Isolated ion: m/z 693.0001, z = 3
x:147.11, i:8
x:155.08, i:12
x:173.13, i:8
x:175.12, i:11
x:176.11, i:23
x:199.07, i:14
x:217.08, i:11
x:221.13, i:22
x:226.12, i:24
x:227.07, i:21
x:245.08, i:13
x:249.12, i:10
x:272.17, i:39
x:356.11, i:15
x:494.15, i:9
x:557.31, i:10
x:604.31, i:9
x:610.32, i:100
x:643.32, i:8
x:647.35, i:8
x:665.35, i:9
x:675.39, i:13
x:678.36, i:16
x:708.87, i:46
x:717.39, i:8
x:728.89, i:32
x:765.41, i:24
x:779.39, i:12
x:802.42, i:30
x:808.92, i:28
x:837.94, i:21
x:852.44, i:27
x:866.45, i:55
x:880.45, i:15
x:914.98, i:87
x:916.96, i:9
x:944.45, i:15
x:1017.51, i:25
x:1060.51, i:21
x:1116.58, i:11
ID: EDESSLSNVVHYLNNGTAK
How sure: confident, 99%
Modified residues: none
Theoretical neutral mass: 2075.9760 Da
Share of listed intensity explained: 32%
From protein: DNA-directed RNA polymerase I subunit RPA2 (Polr1B, P20028)
Protein positions: 216-234
Protein's organism: Drosophila melanogaster
Order not shown by the fragments: E1-D2, N8-V9, N14-A18
Peak annotations: 147.11 -> y1, 217.08 -> a2, 227.07 -> b2-H2O, 245.08 -> b2, 356.11 -> b3-H2O, 604.31 -> y6, 665.35 -> y12++, 708.87 -> y13++, 717.39 -> y7, 765.41 -> y14++, 808.92 -> y15++, 852.44 -> y16++, 880.45 -> y8, 916.96 -> y17++, 1017.51 -> y9, 1116.58 -> y10

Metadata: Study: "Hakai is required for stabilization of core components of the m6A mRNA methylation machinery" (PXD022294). The sample was sourced from Drosophila melanogaster. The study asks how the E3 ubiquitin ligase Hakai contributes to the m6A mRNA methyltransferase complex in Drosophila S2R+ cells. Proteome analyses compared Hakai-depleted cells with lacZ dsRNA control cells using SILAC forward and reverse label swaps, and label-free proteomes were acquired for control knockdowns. Sample conditions: strain: S2R+; material: cells; genotype: control knockdown (lacZ dsRNA). Peptides were generated by digestion with trypsin. How were the spectra acquired? On Q Exactive Plus, using HCD.